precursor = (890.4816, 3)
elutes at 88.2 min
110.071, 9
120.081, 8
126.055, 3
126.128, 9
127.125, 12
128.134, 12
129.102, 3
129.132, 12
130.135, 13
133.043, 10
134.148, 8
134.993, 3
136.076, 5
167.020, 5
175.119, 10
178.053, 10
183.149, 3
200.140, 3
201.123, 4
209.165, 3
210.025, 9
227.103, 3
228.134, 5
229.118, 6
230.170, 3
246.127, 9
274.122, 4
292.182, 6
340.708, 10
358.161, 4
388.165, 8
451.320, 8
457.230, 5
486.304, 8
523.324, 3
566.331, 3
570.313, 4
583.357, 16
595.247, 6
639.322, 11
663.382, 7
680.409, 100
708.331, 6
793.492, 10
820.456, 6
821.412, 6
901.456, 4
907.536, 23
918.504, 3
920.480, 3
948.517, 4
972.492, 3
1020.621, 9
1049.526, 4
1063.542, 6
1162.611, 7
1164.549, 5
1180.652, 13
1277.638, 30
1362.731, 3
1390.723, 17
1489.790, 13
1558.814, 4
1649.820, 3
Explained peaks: 175.119: y1, 486.304: y4, 583.357: y5, 292.182: y5^2, 680.409: y6, 340.708: y6^2, 793.492: y7, 907.536: y8, 1020.621: y9, 1180.652: y10, 229.118: b2, 358.161: b3, 457.230: b4, 570.313: b5, 820.456: b7, 948.517: b8, 1063.542: b9, 1162.611: b10, 1277.638: b11, 639.322: b11^2, 1390.723: b12, 1489.790: b13, 1649.820: b14, 566.331: y5-NH3, 663.382: y6-NH3, 201.123: a2, 1362.731: a12, 200.140: internal-IN-CO, 228.134: internal-IN, 246.127: internal-C(cam)I-CO, 274.122: internal-C(cam)I, 388.165: internal-C(cam)IN, 110.071: imm(H), 133.043: imm(C(cam))
Peptide call: IDEVLLHQDVDLVC(cam)INLPPPLTR
Posterior probability: 99%
Error: -1.1 ppm; Backbone bonds with an ion: 18 of 22; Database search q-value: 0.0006; Neutral mass: 2668.423 Da

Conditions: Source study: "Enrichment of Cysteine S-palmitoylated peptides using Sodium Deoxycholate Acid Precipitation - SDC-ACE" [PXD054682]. The study covers Acyrthosiphon pisum and Mus musculus. Sample details: material: tissue membrane protein fraction (pooled TMT mix of six tissues); tmt channels: kidney, heart, brain, liver, brown adipose tissue, white adipose tissue (2 replicates each), tissue mixture; extract: SDC-ACE enriched de-palmitoylated peptides; method: TMTpro labelling, high pH RP fractionation, Orbitrap Exploris 480, HCD; fraction: high pH fraction 01. Cleaved with trypsin. Peptides were fragmented with HCD.